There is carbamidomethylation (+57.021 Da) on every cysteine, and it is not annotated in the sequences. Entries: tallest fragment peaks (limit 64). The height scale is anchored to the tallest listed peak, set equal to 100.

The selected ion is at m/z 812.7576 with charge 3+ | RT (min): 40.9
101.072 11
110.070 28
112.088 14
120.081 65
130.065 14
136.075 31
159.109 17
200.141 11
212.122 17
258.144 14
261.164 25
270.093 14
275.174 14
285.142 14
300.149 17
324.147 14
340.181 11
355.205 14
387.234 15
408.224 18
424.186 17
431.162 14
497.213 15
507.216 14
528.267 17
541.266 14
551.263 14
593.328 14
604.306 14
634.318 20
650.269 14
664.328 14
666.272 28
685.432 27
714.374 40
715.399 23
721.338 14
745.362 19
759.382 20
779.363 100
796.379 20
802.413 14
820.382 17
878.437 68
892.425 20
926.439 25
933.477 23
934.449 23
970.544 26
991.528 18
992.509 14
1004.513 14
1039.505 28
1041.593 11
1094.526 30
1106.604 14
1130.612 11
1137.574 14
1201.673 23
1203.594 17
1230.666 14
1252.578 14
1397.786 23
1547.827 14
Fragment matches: 275.174 -> y2; 685.432 -> y6; 970.544 -> y9; 1397.786 -> y13; 285.142 -> b2; 666.272 -> b5; 779.363 -> b6; 926.439 -> b7; 1039.505 -> b8; 258.144 -> y2-NH3; 101.072 -> imm Q; 110.070 -> imm H; 120.081 -> imm F; 136.075 -> imm Y
Assignment: HFSMYIFLPDSKDGLPSLIQK (0.90)
Precursor error: -2.0 ppm
Intensity explained: 33%
Organism: Cucumis melo
Precursor neutral mass: 2435.251 Da

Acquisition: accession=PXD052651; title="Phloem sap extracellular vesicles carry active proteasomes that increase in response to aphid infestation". Sample source (organism): Cucumis melo var. momordica. Enzyme: trypsin. Measured on TripleTOF 5600.